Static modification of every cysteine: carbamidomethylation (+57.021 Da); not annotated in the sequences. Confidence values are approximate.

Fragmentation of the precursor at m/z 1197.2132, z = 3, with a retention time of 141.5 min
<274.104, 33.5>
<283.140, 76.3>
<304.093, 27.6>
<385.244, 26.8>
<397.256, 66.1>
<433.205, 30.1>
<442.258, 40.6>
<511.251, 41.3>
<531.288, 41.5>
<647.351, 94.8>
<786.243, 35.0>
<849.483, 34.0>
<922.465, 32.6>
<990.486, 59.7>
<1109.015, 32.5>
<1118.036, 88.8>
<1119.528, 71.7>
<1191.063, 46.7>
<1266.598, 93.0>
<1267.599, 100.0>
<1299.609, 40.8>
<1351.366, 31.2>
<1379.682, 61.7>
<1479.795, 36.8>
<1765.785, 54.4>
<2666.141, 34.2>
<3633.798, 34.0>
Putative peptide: GFVETGDQNSSSFPGQIDNTELFEDLDSYHLK
Certainty: probable, 90%
Alternatives: n/a
Formula: C157H229N39O58; Monoisotopic mass: 3588.6169 Da; Precursor error: +0.3 ppm; Bond coverage: 8 of 31; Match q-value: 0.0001; Source protein: ubiquitinyl hydrolase 1 (USP11, A0A671YQR4); Protein's organism: Sparus aurata; Precursor neutral mass: 3588.618 Da; Order not fixed by the main ion series: G1-E4, T5-S12, F13-E21, D25-D27, S28-Y29, H30-K32
Labelled peaks: 397.256 y3; 647.351 y5; 990.486 y8; 1119.528 y9; 1266.598 y10; 1379.682 y11; 1191.063 y20++; 433.205 b4; 1109.015 y19-NH3++; 274.104 int(TGD); 283.140 int(PGQ); 511.251 int(PGQID); 1267.599 y10 isotope

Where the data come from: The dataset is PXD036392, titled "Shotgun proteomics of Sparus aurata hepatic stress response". The sample derives from Sparus aurata. Conditions of this sample: material: liver; trial: net handling; time: 45 days. The digesting enzyme was trypsin. Source instrument: Q Exactive.